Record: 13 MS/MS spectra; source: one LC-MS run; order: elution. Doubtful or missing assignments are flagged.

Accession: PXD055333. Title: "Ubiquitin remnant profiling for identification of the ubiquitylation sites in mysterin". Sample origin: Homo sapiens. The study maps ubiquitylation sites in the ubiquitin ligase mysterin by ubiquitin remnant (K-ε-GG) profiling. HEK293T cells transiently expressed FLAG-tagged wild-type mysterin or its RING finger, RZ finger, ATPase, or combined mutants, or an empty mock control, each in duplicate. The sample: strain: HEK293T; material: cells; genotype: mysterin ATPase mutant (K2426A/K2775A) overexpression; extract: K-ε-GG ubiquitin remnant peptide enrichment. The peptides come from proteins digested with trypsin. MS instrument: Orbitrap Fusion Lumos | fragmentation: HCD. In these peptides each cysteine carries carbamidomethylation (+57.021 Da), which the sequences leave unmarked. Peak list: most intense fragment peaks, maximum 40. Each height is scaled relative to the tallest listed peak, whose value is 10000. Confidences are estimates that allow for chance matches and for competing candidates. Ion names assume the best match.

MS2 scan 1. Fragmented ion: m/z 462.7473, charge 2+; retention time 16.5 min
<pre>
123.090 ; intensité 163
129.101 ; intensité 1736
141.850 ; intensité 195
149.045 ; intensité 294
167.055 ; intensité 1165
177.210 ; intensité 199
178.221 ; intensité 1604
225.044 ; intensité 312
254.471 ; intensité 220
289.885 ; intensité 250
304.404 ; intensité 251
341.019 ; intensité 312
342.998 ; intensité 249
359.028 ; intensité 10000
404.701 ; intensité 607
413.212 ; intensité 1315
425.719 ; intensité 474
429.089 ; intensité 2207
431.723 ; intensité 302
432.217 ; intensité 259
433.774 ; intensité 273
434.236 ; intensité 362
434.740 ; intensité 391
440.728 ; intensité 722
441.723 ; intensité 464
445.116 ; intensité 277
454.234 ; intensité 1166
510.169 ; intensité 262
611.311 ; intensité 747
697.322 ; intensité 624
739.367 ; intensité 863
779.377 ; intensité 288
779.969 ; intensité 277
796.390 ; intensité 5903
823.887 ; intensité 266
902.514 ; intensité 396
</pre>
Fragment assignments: -
Proposed peptides: unidentified
Precursor neutral mass: 923.480 Da

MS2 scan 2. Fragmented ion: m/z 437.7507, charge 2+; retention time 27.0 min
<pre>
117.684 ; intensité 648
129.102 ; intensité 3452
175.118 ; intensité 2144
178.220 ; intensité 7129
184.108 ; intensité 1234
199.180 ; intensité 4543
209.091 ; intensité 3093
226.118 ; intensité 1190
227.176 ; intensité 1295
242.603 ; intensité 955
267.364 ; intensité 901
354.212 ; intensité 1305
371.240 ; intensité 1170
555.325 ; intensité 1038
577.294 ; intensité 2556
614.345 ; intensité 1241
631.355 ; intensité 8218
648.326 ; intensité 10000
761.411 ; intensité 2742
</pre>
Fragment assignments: -
Proposed peptides: none found
Precursor neutral mass: 873.487 Da

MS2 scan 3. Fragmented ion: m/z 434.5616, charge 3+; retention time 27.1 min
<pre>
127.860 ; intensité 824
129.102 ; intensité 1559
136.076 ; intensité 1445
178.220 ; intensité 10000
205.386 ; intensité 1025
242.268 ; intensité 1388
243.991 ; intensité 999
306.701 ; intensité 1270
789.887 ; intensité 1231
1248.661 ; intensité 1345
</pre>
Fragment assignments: -
Proposed peptides: not identified
Precursor neutral mass: 1300.663 Da

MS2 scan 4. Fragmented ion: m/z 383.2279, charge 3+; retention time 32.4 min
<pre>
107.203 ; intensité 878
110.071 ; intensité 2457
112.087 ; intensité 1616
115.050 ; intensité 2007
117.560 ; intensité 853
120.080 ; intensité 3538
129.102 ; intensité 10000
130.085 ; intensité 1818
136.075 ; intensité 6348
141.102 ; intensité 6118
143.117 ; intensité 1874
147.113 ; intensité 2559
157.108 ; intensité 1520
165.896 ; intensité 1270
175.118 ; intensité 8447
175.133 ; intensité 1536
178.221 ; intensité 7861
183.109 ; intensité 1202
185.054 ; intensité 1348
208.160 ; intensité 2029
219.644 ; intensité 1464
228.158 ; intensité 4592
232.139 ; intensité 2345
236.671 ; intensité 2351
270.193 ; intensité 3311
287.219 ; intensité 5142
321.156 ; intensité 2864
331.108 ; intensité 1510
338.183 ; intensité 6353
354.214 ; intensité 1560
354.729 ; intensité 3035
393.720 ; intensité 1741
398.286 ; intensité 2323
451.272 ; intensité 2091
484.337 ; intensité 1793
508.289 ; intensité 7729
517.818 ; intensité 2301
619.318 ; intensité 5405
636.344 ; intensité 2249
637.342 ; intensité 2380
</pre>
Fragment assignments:
175.118  y1 +R
338.183  y2 +Y
451.272  y3 +L
508.289  y4 +G
636.344  y5 +Q
270.193  b2 +RL
157.108  y1-H2O
321.156  y2-NH3
619.318  y5-NH3
484.337  a3
112.087  Imm-R-NH3
136.075  Imm-Y
Proposed peptides: {"RLK[+114.0429]QGLYR": "98%"}
Chemical formula: C50H86N18O13 | Cleavages seen: 6 of 7 | Organism: Homo sapiens | Precursor neutral mass: 1146.662 Da

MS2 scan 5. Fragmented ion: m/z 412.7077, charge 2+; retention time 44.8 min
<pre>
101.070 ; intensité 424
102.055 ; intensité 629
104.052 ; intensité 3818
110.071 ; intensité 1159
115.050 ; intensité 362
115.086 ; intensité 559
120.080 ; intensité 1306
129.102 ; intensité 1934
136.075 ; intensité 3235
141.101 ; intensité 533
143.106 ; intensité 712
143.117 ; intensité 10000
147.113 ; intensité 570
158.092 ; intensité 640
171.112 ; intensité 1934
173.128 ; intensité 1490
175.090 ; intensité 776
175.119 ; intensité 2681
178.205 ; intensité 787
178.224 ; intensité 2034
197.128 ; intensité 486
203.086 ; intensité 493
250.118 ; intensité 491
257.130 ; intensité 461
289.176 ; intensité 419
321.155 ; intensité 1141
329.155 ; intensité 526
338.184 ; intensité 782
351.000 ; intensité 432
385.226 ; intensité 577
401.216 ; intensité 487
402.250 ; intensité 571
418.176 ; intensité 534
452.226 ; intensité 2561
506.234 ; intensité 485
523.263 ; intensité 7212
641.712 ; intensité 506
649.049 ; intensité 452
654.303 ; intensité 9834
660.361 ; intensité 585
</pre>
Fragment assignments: -
Proposed peptides: none found
Precursor neutral mass: 823.401 Da

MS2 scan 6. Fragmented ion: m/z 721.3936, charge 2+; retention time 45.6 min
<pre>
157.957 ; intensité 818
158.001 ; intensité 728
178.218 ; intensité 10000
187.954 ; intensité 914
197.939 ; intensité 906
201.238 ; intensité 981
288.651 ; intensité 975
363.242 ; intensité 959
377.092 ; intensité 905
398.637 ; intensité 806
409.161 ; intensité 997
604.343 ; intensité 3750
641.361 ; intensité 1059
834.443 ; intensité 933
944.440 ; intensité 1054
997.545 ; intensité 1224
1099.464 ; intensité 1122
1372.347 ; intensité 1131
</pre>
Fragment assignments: -
Proposed peptides: no confident match
Precursor neutral mass: 1440.773 Da

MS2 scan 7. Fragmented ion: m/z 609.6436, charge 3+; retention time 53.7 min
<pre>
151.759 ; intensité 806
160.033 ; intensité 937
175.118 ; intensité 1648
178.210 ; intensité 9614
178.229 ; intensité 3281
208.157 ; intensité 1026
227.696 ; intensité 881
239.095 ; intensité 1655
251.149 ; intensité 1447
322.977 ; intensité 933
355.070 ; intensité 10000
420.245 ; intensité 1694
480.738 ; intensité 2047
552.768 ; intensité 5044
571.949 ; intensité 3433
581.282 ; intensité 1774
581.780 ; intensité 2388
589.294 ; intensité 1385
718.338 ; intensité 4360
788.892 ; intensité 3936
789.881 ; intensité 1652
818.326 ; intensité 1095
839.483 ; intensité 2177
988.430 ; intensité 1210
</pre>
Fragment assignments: -
Proposed peptides: no peptide assigned
Precursor neutral mass: 1825.909 Da

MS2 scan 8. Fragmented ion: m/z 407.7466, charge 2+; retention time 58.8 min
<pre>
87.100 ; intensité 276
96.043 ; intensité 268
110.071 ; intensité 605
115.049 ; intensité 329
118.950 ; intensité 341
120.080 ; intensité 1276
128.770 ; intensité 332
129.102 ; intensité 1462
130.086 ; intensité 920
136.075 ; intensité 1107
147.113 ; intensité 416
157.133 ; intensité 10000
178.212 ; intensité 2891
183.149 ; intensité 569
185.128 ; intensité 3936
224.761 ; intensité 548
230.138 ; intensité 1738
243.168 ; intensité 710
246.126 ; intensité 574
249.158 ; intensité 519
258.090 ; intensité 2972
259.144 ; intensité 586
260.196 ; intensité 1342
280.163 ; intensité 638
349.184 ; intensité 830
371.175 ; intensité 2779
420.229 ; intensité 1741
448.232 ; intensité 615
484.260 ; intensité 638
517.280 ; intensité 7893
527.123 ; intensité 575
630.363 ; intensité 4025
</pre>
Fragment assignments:
147.113  y1 +K
260.196  y2 +I
420.229  y3 +C
517.280  y4 +P
259.144  y4²⁺
630.363  y5 +L
185.128  b2 +AI
129.102  y1-H2O
130.086  y1-NH3
243.168  y2-NH3
157.133  a2
258.090  int. PC
371.175  int. LPC
484.260  int. ILPC
Proposed peptides: {"AILPCIK": "45%", "AIIPCIK": "45%"}
Mass alone cannot separate the I and L versions.
Precursor neutral mass: 813.479 Da

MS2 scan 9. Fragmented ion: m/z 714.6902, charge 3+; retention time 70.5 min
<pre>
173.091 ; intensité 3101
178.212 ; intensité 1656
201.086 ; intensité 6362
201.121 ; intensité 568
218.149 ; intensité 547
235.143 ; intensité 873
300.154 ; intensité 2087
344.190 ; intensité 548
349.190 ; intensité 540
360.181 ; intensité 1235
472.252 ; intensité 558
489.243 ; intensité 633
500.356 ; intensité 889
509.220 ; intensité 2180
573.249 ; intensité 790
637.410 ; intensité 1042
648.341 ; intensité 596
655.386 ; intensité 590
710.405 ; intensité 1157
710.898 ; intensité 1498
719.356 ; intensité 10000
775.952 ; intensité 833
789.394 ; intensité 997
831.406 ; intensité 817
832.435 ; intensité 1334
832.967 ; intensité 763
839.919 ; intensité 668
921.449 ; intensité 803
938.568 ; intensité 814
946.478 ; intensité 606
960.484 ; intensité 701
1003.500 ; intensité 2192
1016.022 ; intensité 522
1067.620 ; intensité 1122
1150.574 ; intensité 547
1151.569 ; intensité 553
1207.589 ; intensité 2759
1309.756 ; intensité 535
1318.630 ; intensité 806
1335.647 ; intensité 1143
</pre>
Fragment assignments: -
Proposed peptides: not identified
Precursor neutral mass: 2141.049 Da

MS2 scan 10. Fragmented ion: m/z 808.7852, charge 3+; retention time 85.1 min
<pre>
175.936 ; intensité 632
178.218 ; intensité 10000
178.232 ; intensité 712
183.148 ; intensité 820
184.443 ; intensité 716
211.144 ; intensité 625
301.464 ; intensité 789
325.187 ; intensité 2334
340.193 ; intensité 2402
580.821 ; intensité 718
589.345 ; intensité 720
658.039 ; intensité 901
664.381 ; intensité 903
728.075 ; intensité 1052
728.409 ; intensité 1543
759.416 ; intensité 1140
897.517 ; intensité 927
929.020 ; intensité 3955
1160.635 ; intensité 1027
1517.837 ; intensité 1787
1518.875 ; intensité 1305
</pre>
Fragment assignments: -
Proposed peptides: no reliable match
Precursor neutral mass: 2423.334 Da

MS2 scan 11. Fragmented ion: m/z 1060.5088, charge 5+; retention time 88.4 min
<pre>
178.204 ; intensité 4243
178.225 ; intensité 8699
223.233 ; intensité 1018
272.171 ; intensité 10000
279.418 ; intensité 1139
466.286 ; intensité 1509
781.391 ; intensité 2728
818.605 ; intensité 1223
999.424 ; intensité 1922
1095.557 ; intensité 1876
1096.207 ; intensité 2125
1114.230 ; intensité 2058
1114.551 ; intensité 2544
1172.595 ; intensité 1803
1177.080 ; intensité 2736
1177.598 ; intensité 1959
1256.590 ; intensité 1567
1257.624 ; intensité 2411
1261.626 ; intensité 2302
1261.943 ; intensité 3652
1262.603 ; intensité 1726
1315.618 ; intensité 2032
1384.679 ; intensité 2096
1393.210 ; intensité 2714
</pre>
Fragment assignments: -
Proposed peptides: none found
Precursor neutral mass: 5297.508 Da

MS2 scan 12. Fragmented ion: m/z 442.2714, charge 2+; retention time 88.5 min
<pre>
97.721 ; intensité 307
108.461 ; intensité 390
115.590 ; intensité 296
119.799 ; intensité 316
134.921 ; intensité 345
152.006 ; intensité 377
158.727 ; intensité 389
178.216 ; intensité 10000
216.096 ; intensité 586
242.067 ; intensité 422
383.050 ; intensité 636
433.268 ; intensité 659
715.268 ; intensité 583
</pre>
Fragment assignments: -
Proposed peptides: no peptide assigned
Precursor neutral mass: 882.528 Da

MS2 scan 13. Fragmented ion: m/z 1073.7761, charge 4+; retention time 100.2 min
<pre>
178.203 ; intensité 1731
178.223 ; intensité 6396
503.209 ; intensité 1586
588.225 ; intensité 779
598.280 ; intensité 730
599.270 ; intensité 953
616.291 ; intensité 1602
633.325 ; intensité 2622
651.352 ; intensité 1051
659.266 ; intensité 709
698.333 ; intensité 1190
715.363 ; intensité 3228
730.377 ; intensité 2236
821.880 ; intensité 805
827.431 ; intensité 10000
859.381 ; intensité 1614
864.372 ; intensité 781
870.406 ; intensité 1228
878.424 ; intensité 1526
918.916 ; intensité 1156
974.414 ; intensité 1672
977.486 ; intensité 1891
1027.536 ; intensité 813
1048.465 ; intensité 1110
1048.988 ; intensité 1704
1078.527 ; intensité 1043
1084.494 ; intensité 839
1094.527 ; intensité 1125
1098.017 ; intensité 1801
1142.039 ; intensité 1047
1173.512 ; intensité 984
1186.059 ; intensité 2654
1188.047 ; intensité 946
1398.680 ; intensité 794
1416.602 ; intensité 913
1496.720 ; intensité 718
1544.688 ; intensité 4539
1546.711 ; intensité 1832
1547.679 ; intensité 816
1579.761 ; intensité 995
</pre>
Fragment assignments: -
Proposed peptides: unassigned
Precursor neutral mass: 4291.075 Da